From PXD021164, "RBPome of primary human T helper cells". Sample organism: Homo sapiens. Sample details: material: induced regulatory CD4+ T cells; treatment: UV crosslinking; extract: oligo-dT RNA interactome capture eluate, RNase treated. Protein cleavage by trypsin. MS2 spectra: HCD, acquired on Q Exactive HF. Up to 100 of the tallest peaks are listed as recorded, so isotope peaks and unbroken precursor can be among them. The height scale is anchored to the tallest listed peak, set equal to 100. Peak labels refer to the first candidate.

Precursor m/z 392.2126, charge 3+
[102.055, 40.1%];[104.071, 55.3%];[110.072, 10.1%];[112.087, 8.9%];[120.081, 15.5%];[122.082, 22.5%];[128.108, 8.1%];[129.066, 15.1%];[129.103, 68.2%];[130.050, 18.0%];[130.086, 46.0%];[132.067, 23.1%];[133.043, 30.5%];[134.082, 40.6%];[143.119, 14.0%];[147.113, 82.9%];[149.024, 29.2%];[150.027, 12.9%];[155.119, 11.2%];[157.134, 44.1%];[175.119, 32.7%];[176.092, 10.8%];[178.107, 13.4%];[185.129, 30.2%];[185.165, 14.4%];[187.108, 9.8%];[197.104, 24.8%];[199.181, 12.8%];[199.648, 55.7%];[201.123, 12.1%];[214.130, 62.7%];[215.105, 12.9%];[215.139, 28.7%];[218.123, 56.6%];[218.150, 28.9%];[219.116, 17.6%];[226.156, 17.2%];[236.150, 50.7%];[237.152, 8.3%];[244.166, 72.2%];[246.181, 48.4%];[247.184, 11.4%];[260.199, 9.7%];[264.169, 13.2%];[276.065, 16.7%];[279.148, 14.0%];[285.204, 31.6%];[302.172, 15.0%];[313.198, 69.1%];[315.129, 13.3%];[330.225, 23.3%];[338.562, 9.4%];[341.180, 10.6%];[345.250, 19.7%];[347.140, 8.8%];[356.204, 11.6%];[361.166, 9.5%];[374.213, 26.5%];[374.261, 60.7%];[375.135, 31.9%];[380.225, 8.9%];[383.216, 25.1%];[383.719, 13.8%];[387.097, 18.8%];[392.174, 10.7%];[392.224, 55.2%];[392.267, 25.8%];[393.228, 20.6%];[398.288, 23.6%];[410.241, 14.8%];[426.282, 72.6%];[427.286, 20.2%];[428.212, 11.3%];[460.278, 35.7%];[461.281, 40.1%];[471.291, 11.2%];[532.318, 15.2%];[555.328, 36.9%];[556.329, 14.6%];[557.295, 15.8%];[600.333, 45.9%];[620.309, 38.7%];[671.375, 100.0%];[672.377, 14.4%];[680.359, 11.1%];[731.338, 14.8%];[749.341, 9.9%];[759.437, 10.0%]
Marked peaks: 102.06 [Imm-E], 112.09 [Imm-R-NH3], 129.10 [y1-H2O], 130.09 [y1-NH3], 133.04 [Imm-C(cam)], 147.11 [y1], 197.10 [b2-NH3], 214.13 [b2], 246.18 [y2], 247.18 [y2 iso1], 285.20 [a3], 313.20 [b3], 345.25 [y3], 375.14 [internal C(cam)DV], 398.29 [a4], 426.28 [b4], 427.29 [b4 iso1], 460.28 [y4], 555.33 [b5], 556.33 [b5 iso1], 620.31 [y5], 731.34 [y6-H2O], 749.34 [y6]
Match: GRVIEC(cam)DVVK [99%]
Modifications: carbamidomethylation on C6
Monoisotopic mass: 1173.6176 Da
Precursor error: -1.4 ppm
Matched intensity: 36%
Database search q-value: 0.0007
From protein: RNA-binding protein 14 (RBM14, Q96PK6)
Position in protein: 103-112
Taxon: Homo sapiens
Observed mass: 1173.616 Da
Order not fixed by the main ion series: G1-R2